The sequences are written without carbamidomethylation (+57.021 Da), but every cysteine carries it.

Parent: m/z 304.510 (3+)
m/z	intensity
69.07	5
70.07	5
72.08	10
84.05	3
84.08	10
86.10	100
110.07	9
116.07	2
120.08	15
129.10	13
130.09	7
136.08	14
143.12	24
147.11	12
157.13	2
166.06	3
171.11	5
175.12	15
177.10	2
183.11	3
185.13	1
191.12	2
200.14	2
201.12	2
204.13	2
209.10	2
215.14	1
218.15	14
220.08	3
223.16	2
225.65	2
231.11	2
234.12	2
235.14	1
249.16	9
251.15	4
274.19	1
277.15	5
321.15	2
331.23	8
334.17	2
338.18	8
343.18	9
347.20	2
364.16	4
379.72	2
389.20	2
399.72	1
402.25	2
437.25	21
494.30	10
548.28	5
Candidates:
1. ILHALCGK - very strong
PTMs: only the fixed ones; Elemental formula: C40H70N12O10S; Cleavages seen: 6 of 7; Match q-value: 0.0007; Taxon: Mus musculus
Ions assigned: imm. K-NH3 at 84.08, imm. L/I at 86.10, imm. H at 110.07, y_1-H2O+ at 129.10, y_1-NH3+ at 130.09, y_1+ at 147.11, y_2+ at 204.13, y_6++ at 343.18, y_3+ at 364.16, y_7++ at 399.72, y_5+ at 548.28

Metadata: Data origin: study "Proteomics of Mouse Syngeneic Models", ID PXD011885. This sample is of Mus musculus origin. Recorded for this sample: strain: 4T1; tumor type: breast cancer; extract: membrane-enriched fraction. Protein digestion was performed with trypsin. Data were collected with HCD fragmentation on Q Exactive.